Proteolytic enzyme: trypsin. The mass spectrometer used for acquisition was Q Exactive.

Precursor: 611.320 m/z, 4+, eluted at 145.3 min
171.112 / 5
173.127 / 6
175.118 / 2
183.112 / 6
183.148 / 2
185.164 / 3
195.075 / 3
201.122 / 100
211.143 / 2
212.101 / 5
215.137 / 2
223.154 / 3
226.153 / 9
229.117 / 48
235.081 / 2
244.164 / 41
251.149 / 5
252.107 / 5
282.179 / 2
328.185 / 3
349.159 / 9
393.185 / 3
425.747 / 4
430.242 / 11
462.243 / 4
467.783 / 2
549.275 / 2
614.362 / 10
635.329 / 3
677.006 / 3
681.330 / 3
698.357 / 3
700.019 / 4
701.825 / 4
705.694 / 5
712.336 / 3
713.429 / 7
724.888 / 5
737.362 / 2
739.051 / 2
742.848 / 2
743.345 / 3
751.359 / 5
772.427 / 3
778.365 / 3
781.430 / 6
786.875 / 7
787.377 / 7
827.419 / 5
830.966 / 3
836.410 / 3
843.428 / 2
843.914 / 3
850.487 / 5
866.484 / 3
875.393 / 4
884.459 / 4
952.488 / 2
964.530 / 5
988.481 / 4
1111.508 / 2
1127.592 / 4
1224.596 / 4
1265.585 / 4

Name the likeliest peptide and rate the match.
DLVPNHLSYYLYNHVAIWPK (confident, 99%)

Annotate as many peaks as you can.
y2 +PK 244.164; y3 +W 430.242; y5 +AI 614.362; y6 +V 713.429; y7 +H 850.487; y7++ 425.747; y8 +N 964.530; y9 +Y 1127.592; y13++ 827.419; y15++ +HL 952.488; y15+++ 635.329; y17+++ +PN 705.694; b2 +DL 229.117; b3 +V 328.185; y2-H2O 226.153; a2 201.122; VA internal 171.112; PN internal 212.101; HL-CO internal 223.154; HL internal 251.149; NH internal 252.107; PNH internal 349.159; PNHL internal 462.243; PNHLS internal 549.275; PNHLSY internal 712.336

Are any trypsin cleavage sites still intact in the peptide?
There are none.

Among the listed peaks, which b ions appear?
b2 and b3.

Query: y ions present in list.
y2, y3, y5, y6, y7, y8, y9, y13, y15 and y17.